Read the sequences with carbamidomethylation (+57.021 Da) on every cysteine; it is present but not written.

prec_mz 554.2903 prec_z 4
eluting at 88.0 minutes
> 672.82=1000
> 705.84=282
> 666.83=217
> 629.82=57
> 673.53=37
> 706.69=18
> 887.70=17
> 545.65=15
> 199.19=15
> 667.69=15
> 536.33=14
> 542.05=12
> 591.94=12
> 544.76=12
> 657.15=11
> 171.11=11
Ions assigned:
199.19: b2
629.82: y16 3+
666.83: y17-H2O 3+
672.82: y17 3+
705.84: y11 2+ or y18 3+
Proposed sequence: VVEIGGIK[+8.0142]DK[+8.0142]DFYDSETFK[+8.0142]
Probability: 60%

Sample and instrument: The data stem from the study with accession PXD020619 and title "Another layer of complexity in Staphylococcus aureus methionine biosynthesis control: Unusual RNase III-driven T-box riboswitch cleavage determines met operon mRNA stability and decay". Origin (species): Staphylococcus aureus subsp. aureus str. Newman. Enzyme: trypsin. The technique used to fragment the peptides was CID. Fragments were measured at unit resolution, so match them within 0.5 m/z.